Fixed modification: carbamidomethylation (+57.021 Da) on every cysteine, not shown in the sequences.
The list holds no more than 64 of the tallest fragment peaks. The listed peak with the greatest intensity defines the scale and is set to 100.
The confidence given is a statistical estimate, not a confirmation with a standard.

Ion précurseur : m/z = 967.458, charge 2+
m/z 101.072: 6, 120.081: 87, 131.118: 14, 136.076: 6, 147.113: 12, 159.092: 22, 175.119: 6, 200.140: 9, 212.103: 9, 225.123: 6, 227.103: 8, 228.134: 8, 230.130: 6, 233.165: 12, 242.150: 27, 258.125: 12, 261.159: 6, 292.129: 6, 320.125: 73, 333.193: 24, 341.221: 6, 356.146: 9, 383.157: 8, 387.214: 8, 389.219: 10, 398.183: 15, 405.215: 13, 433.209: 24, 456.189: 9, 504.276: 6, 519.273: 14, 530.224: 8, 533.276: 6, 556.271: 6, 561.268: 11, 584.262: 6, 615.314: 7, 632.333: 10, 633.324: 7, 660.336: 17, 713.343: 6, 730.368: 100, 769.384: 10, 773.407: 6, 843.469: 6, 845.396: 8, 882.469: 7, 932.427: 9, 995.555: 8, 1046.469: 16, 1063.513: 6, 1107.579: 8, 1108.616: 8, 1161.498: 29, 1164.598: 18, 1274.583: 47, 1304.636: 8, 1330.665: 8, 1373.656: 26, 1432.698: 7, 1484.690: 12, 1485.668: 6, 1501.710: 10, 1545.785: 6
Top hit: GDFIQVLDNSDPNWWK (confident, 99%)
Formula: C89H124N22O27
Share of listed intensity explained: 73%
Cleavages seen: 12 of 15
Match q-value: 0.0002
Neutral mass: 1932.901 Da
Order not shown by the fragments: G1-F3, P12-N13
Fragment matches:
730.368	y5
120.081	imm F
320.125	b3
1274.583	y10
1161.498	y9
242.150	int(IQ)
1373.656	y11
433.209	b4
333.193	y2
159.092	imm W
660.336	b6
1046.469	y8
398.183	int(PNW)
519.273	y3
405.215	a4
233.165	int(FI-CO)
1484.690	y12-NH3
147.113	y1
561.268	b5
1501.710	y12
389.219	int(FIQ)
200.140	int(QV-CO)
212.103	int(PN)
932.427	y7
228.134	int(QV)
845.396	y6
584.262	int(PNWW)
713.343	y5-NH3
261.159	int(FI)
292.129	a3
101.072	imm Q
533.276	a5
341.221	int(IQV)

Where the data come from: Proteolysis: trypsin. The instrument in this experiment was Q Exactive; ions were fragmented by HCD.